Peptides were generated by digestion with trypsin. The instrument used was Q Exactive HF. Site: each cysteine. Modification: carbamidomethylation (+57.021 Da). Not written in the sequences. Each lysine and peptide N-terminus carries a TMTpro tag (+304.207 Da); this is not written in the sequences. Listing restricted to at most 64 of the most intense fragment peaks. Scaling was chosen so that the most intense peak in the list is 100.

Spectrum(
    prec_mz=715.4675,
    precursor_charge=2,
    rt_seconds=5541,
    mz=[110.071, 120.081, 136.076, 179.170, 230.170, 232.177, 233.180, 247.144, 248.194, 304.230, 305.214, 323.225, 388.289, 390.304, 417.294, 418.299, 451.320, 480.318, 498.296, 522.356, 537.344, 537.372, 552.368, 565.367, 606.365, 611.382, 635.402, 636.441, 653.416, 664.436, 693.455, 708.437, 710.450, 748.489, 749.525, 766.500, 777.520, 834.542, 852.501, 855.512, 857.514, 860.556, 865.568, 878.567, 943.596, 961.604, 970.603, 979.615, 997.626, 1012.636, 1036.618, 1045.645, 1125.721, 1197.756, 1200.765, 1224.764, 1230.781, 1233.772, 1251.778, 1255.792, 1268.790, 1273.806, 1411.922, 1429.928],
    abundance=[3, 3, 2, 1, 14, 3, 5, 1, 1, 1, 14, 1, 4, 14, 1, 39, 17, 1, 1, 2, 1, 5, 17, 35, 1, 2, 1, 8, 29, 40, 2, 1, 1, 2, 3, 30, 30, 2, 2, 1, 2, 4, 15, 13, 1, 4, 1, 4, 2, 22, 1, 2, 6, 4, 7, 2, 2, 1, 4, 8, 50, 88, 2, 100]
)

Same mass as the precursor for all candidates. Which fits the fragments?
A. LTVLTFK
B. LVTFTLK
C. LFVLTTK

Candidate C, LFVLTTK.

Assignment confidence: 99%
Peaks accounted for: F immonium = 120.081; internal FV = 247.144; intact tag = 305.214; a1 = 390.304; b1 = 418.299; y1 = 451.320; a2 = 537.372; y2 = 552.368; b2 = 565.367; y3-H2O = 635.402; a3 = 636.441; y3 = 653.416; b3 = 664.436; y4-H2O = 748.489; a4 = 749.525; y4 = 766.500; b4 = 777.520; b5-H2O = 860.556; y5 = 865.568; b5 = 878.567; b6-H2O = 961.604; b6 = 979.615; y6 = 1012.636; p = 1429.928